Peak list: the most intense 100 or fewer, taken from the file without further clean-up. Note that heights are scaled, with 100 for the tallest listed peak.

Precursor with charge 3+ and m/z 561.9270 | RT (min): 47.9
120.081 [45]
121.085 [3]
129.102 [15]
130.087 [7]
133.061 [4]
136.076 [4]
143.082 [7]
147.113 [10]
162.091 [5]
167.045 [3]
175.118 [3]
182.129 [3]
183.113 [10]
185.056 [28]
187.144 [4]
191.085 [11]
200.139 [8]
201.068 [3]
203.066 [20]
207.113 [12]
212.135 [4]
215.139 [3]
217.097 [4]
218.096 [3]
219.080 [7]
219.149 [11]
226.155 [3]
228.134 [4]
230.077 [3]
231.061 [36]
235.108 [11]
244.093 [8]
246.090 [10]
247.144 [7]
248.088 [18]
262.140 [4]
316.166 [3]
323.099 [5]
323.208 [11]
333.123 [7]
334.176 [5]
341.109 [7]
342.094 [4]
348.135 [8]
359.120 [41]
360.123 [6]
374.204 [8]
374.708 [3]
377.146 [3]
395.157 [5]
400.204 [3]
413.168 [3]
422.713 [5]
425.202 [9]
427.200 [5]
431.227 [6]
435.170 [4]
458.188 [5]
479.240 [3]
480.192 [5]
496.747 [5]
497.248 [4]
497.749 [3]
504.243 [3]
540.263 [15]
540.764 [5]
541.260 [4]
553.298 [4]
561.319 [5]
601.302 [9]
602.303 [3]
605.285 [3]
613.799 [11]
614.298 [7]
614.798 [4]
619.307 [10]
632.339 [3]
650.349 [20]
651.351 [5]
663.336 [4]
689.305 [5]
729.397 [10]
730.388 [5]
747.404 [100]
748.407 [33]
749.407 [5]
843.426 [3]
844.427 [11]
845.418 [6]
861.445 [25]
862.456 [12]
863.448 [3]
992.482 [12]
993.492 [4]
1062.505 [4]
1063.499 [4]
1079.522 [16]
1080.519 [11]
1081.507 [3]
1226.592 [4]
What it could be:
#1 DDQVFSMNPPKYDK	near certain
Modified residues: none | Chemical formula: C74H110N18O25S | Monoisotopic mass: 1682.7610 Da | Explained intensity: 81% | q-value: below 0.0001 | Protein match: Myosin-4 (Myh4, Q5SX39) | Organism: Mus musculus
Assignments: 747.404 -> y6, 120.081 -> immonium F, 359.120 -> b3, 231.061 -> b2, 748.407 -> y6 isotope, 861.445 -> y7, 203.066 -> a2, 650.349 -> y5, 1079.522 -> y9, 540.263 -> y9++, 129.102 -> y1-H2O, 862.456 -> y7 isotope, 992.482 -> y8, 207.113 -> internal FS-CO, 1080.519 -> y9 isotope, 235.108 -> internal FS, 219.149 -> internal VF-CO, 613.799 -> y10++, 323.208 -> internal PPK, 844.427 -> y7-NH3, 191.085 -> internal SM-CO, 729.397 -> y6-H2O, 246.090 -> internal MN, 147.113 -> y1, 601.302 -> internal PPKYD, 425.202 -> y3, 374.204 -> y6++, 244.093 -> internal DQ, 200.139 -> internal QV-CO, 614.298 -> y10++ isotope, 130.087 -> y1-NH3, 333.123 -> internal SMN, 341.109 -> b3-H2O, 247.144 -> internal VF, 219.080 -> internal SM, 431.227 -> y7++, 360.123 -> b3 isotope, 651.351 -> y5 isotope, 749.407 -> y6 2nd isotope, 496.747 -> y8++, 540.764 -> y9++ isotope, 480.192 -> internal FSMN, 422.713 -> y7-NH3++, 334.176 -> internal VFS, 458.188 -> b4, 1226.592 -> y10, 217.097 -> internal FS-H2O, 614.798 -> y10++ 2nd isotope, 993.492 -> y8 isotope, 553.298 -> y4, 497.248 -> y8++ isotope, 663.336 -> y11++, 342.094 -> b3-NH3, 136.076 -> immonium Y, 1063.499 -> y9-NH3 isotope, 1062.505 -> y9-NH3, 228.134 -> internal QV, 262.140 -> y2, 226.155 -> internal PK, 632.339 -> y5-H2O, 316.166 -> internal VFS-H2O, 374.708 -> y6++ isotope, 218.096 -> internal MN-CO, 605.285 -> y10-NH3++, 497.749 -> y8++ 2nd isotope, 121.085 -> immonium F isotope, 201.068 -> internal SM-H2O, 602.303 -> internal PPKYD isotope, 843.426 -> y7-H2O, 504.243 -> internal PKYD

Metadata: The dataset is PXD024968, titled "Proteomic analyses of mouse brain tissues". Origin (species): Mus musculus. Digestion was done with trypsin. The instrument was Q Exactive HF, and the fragmentation method was HCD.